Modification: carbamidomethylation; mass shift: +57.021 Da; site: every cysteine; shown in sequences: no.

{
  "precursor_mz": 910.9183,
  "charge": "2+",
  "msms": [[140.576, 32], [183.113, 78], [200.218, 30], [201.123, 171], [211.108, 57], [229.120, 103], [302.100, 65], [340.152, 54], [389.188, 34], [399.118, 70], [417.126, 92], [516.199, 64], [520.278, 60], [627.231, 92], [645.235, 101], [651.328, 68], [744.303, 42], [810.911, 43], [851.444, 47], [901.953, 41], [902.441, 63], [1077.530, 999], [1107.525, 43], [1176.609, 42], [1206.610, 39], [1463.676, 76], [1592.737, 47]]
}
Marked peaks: y4 at 520.278, y5 +M at 651.328, y7 +SI at 851.444, y9 +PE at 1077.530, y10 +V at 1176.609, y13 +GDD at 1463.676, y14 +E at 1592.737, b2 +EV at 229.120, b6 at 645.235, b7 +V at 744.303, y3-H2O at 389.188, b2-H2O at 211.108, b3-H2O at 340.152, b6-H2O at 627.231, a2 at 201.123, internal-EGD at 302.100, internal-EGDD at 417.126
Suggested sequence: EVEGDDVPESIMLEMK
Probability correct: 0.90
Modified residues: none
Theoretical neutral mass: 1819.8220 Da
Precursor mass error: +0.0 ppm
Residues the ladder does not order: E1-V2, G4-D6, P8-E9, S10-I11, L13-K16

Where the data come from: Origin (species): Homo sapiens. Conditions of this sample: strain: HEK293T; material: cell lysate immunoprecipitate; genotype: overexpression of tagged ZMYND8, ubiquitin and SPOP. Proteins were cut into peptides with trypsin. Instrument for these spectra: LTQ Orbitrap Elite. Peaks come from MaxQuant's processed lists, in which most multiply charged fragments are given as 1+.